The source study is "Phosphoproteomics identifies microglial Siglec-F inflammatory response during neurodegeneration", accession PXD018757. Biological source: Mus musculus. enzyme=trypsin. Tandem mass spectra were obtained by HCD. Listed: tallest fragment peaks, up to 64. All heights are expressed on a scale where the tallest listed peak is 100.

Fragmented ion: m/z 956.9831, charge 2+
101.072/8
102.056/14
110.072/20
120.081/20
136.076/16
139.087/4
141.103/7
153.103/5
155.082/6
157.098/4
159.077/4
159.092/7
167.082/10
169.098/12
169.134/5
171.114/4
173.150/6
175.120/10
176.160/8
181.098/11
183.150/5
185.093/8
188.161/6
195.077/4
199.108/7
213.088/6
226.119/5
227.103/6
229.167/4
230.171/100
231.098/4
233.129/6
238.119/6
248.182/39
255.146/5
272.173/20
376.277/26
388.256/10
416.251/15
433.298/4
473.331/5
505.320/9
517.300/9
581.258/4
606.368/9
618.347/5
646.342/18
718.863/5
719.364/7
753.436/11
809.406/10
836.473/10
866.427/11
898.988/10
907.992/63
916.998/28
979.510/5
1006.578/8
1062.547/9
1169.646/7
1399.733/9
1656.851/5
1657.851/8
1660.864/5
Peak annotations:
376.277  y1 +K[TMT6plex]
505.320  y2 +E
606.368  y3 +T
753.436  y4 +F
416.251  b1 +[TMT6plex]-W
517.300  b2 +T
646.342  b3 +E
809.406  b4 +Y
866.427  b5 +G
979.510  b6 +L
836.473  y5-H3PO4
1006.578  y7-H3PO4
1169.646  y8-H3PO4
1399.733  y10-H3PO4
1062.547  b7-H3PO4
388.256  a1
618.347  a3
907.992  precursor-H3PO4²⁺
102.056  immonium E
120.081  immonium F
136.076  immonium Y
159.092  immonium W
230.171  tag ion
Likeliest peptide: [TMT6plex]-WTEYGLT[Phospho]FTEK[TMT6plex]
Assignment confidence: high
PTMs: a TMT 6/10/11-plex tag on the N-terminus, phosphorylation on T7 and a TMT 6/10/11-plex tag on K11 | Mass error: +4.8 ppm | Explained intensity: 54% | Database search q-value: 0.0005 | Species: Mus musculus